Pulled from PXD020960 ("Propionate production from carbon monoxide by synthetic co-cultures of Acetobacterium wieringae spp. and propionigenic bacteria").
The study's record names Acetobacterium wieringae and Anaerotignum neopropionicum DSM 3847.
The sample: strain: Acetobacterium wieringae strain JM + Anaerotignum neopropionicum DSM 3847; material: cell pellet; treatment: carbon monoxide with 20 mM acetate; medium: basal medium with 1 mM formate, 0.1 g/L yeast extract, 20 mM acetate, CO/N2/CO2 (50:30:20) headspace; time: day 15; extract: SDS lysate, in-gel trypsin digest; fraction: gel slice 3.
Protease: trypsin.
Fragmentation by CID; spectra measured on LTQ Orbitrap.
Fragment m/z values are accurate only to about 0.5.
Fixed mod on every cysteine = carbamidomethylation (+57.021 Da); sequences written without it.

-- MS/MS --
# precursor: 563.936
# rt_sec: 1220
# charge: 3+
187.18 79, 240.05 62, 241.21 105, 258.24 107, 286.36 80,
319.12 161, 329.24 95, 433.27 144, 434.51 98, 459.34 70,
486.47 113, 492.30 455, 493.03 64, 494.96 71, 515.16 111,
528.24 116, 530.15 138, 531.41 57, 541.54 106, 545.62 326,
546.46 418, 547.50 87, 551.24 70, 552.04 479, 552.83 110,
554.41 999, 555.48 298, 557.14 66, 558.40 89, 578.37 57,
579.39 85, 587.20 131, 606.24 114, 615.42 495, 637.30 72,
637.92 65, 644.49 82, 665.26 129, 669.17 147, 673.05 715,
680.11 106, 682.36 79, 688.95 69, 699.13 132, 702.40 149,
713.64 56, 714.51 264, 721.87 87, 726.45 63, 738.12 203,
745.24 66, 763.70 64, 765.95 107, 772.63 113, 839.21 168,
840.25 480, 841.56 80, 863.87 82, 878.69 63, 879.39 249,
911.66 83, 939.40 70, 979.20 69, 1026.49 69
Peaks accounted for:
- b2 +EQ, 258.24
- b8 2+, 459.34
- b10 2+ +AN, 552.04
- b12 2+ +NL, 665.26
- b13 2+ +I, 721.87
- b2-H2O, 240.05
- y6 or b6, 702.40
Peptide call: EQGEEETNANNLITK
Confidence in the match: about even
Runners-up: none